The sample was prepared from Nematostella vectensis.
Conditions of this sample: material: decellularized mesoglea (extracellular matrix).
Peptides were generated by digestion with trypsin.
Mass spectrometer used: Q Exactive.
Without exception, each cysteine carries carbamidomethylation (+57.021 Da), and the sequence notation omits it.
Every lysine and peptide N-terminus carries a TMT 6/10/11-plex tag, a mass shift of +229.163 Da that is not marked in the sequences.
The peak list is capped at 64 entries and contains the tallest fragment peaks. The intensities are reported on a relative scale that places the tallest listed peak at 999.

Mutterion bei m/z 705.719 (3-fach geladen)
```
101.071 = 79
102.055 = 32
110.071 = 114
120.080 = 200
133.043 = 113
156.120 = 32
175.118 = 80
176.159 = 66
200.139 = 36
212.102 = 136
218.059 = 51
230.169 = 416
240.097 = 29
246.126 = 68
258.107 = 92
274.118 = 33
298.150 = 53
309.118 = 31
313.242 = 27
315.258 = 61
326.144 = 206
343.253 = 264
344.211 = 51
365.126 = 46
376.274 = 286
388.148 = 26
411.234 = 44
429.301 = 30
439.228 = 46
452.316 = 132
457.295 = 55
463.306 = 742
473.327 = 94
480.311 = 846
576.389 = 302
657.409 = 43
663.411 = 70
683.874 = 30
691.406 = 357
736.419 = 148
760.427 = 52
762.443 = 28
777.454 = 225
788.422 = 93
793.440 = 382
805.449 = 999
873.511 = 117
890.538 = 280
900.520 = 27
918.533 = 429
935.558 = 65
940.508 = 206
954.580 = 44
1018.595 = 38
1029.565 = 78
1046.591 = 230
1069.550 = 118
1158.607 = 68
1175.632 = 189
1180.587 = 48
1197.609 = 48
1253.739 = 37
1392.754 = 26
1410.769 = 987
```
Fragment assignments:
376.274: y1
463.306: y2
576.389: y3
736.419: y4
793.440: y5
940.508: y6
1069.550: y7
1197.609: y8
343.253: b1
480.311: b2
691.406: b4
805.449: b5
918.533: b6
1046.591: b7
1175.632: b8
1180.587: y8-NH3
788.422: b5-NH3
900.520: b6-H2O
1029.565: b7-NH3
1158.607: b8-NH3
315.258: a1
452.316: a2
663.411: a4
777.454: a5
890.538: a6
1018.595: a7
212.102: int(PN)
218.059: int(GC)
240.097: int(QE-H2O)
258.107: int(QE)
326.144: int(PNN)
365.126: int(FGC)
439.228: int(PNNI)
101.071: Q immonium
102.055: E immonium
110.071: H immonium
120.080: F immonium
133.043: C(cam) immonium
230.169: whole tag
Likeliest peptide: LHPNNIQEFGCISK (confidence 0.99)
Mods: only the fixed ones | Share of listed intensity explained: 79% | Bond coverage: 12 of 13 | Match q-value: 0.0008 | Source protein: Tetraspanin (NEMVEDRAFT_v1g36017, A7RLI5) | Location: 167-180 | Taxon: Nematostella vectensis | Precursor neutral mass: 2114.135 Da | Order not fixed by the main ion series: P3-N4